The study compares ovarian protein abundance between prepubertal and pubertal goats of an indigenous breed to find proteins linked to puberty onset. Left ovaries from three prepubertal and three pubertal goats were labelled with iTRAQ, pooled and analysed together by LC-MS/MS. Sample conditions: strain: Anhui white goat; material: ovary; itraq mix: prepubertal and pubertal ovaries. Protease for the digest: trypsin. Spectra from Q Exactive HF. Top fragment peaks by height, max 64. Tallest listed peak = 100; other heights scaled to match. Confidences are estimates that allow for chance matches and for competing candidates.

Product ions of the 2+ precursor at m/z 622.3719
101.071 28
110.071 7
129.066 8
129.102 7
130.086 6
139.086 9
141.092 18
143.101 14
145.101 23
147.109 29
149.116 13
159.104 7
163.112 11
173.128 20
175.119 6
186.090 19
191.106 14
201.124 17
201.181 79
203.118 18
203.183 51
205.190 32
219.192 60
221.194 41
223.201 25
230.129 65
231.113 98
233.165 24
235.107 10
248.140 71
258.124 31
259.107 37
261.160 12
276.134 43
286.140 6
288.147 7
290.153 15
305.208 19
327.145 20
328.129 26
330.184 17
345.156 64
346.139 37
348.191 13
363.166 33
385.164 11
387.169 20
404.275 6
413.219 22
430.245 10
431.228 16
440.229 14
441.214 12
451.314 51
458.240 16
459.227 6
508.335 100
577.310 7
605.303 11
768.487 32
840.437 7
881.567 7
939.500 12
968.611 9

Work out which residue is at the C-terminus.
Residue: lysine (K).

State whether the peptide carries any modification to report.
Yes, the peptide is modified: an iTRAQ 8-plex tag on K8.

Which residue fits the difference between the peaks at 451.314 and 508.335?
Subtraction gives 57.021, which matches the residue mass of glycine (G) (57.021).

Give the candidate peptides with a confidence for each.
QFSLFLGK(itraq8)
Match confidence: very high, 99%

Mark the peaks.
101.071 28 a1
110.071 7 n/a
129.066 8 n/a
129.102 7 n/a
130.086 6 n/a
139.086 9 n/a
141.092 18 n/a
143.101 14 n/a
145.101 23 n/a
147.109 29 n/a
149.116 13 n/a
159.104 7 n/a
163.112 11 n/a
173.128 20 n/a
175.119 6 n/a
186.090 19 n/a
191.106 14 n/a
201.124 17 n/a
201.181 79 n/a
203.118 18 n/a
203.183 51 n/a
205.190 32 n/a
219.192 60 n/a
221.194 41 n/a
223.201 25 n/a
230.129 65 n/a
231.113 98 n/a
233.165 24 n/a
235.107 10 n/a
248.140 71 a2
258.124 31 b2-H2O
259.107 37 b2-NH3
261.160 12 n/a
276.134 43 b2
286.140 6 n/a
288.147 7 n/a
290.153 15 n/a
305.208 19 whole tag
327.145 20 n/a
328.129 26 n/a
330.184 17 n/a
345.156 64 b3-H2O
346.139 37 b3-NH3
348.191 13 FSL internal
363.166 33 b3
385.164 11 n/a
387.169 20 n/a
404.275 6 n/a
413.219 22 n/a
430.245 10 n/a
431.228 16 n/a
440.229 14 n/a
441.214 12 n/a
451.314 51 y1
458.240 16 b4-H2O
459.227 6 b4-NH3
508.335 100 y2
577.310 7 n/a
605.303 11 b5-H2O
768.487 32 y4
840.437 7 n/a
881.567 7 y5
939.500 12 n/a
968.611 9 y6

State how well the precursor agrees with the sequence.
The calculated m/z is 622.3712, so the error is +1.1 ppm.